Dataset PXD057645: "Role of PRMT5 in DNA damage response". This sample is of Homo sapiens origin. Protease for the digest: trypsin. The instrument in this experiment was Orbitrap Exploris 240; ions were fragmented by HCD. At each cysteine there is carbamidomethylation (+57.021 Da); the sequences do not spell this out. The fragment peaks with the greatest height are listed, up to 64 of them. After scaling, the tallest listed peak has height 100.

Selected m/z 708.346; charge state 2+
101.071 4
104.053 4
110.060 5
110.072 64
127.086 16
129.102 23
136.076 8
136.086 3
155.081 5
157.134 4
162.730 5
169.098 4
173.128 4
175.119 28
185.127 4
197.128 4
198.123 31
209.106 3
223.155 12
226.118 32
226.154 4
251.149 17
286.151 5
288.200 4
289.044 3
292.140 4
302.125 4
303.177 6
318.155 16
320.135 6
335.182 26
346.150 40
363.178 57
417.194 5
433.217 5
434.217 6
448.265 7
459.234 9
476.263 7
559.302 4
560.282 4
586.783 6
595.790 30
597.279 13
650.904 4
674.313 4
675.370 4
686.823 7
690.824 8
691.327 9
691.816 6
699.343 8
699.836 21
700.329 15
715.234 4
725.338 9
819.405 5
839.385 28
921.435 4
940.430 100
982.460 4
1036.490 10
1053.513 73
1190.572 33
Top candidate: (+26.02)-QAHLTNQYMQR
Reliability: 85%
Matched intensity: 81%
Measured neutral mass: 1414.677 Da
Stretches of unproven order: none
Labelled peaks:
101.071 4 Q immonium
104.053 4 M immonium
110.060 5 unknown
110.072 64 H immonium
127.086 16 a1
129.102 23 unknown
136.076 8 Y immonium
136.086 3 unknown
155.081 5 b1
157.134 4 unknown
162.730 5 unknown
169.098 4 unknown
173.128 4 unknown
175.119 28 y1
185.127 4 unknown
197.128 4 unknown
198.123 31 a2
209.106 3 unknown
223.155 12 internal-HL-CO
226.118 32 b2
226.154 4 unknown
251.149 17 internal-HL
286.151 5 y2-NH3
288.200 4 unknown
289.044 3 unknown
292.140 4 unknown
302.125 4 unknown
303.177 6 y2
318.155 16 unknown
320.135 6 unknown
335.182 26 a3
346.150 40 b3-NH3
363.178 57 b3
417.194 5 y3-NH3
433.217 5 unknown
434.217 6 y3
448.265 7 a4
459.234 9 b4-NH3
476.263 7 b4
559.302 4 b5-H2O
560.282 4 b5-NH3
586.783 6 y9-H2O^2
595.790 30 y9^2
597.279 13 y4
650.904 4 unknown
674.313 4 unknown
675.370 4 unknown
686.823 7 unknown
690.824 8 unknown
691.327 9 unknown
691.816 6 unknown
699.343 8 precursor-H2O^2
699.836 21 precursor-NH3^2
700.329 15 unknown
715.234 4 unknown
725.338 9 y5
819.405 5 b7
839.385 28 y6
921.435 4 unknown
940.430 100 y7
982.460 4 unknown
1036.490 10 y8-NH3
1053.513 73 y8
1190.572 33 y9